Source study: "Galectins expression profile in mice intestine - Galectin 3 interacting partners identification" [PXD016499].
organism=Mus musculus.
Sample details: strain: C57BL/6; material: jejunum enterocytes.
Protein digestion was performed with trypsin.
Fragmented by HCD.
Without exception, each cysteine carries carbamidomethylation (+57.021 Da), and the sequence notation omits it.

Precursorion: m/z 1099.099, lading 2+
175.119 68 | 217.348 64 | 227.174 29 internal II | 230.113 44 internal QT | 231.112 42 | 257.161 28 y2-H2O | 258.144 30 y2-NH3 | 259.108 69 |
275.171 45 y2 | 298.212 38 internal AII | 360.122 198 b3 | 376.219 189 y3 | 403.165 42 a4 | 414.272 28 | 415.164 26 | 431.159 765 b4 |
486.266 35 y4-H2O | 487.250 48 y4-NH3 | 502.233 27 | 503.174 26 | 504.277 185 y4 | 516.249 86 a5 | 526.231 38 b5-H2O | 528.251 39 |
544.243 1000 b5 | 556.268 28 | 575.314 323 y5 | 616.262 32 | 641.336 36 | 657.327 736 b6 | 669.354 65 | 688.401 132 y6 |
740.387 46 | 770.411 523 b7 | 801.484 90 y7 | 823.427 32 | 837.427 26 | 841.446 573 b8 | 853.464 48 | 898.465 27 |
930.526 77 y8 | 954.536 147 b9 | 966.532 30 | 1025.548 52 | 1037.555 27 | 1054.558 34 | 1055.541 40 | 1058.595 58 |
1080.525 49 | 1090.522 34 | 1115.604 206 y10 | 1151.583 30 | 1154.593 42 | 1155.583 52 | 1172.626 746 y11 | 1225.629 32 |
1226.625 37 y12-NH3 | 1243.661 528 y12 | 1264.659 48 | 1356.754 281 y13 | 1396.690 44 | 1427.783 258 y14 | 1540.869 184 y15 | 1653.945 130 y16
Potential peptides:
1. (+42.01)-MADAIILAIAGGQELLAQTQK [90%]
Share of listed intensity explained: 86%; Cleavages seen: 16 of 20; From protein: Protein transport protein Sec31A (Sec31a, Q3UPL0); Protein positions: 594-614; Precursor neutral mass: 2196.183 Da